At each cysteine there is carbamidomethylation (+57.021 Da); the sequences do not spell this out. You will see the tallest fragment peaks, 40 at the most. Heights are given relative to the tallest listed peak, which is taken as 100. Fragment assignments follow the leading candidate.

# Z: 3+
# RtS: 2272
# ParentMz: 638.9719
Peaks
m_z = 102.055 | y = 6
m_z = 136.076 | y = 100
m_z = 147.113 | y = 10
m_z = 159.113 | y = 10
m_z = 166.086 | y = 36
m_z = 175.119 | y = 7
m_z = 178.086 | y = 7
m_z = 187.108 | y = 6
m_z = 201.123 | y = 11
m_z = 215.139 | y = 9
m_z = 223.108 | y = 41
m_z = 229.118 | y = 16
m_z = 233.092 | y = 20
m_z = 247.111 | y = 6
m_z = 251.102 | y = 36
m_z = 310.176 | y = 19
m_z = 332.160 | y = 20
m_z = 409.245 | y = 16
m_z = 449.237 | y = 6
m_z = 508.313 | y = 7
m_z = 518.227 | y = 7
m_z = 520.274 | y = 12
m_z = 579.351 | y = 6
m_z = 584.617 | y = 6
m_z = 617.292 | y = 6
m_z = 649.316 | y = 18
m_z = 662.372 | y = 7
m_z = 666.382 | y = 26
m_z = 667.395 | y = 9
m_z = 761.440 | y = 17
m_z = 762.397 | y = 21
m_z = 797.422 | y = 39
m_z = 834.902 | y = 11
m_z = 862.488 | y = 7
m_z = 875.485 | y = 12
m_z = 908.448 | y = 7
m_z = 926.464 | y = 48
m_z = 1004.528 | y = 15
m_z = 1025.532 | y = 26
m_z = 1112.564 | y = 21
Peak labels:
m/z 175.119: y1
m/z 449.237: y3
m/z 520.274: y4
m/z 649.316: y5
m/z 762.397: y6
m/z 875.485: y7
m/z 1004.528: y8
m/z 834.902: y14++
m/z 247.111: b2
m/z 518.227: b5-CH4SO
m/z 102.055: Imm-E
m/z 136.076: Imm-Y
Best match: VM[+15.9949]GDYTDIEIIEAHHR [0.99]
Modifications: oxidation on M2; Molecular formula: C82H127N23O28S; Precursor error: -0.2 ppm; Bond coverage: 8 of 15; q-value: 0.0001; Precursor neutral mass: 1913.894 Da

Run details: Cleavage enzyme: trypsin. Fragmentation by HCD; spectra measured on Orbitrap Exploris 480.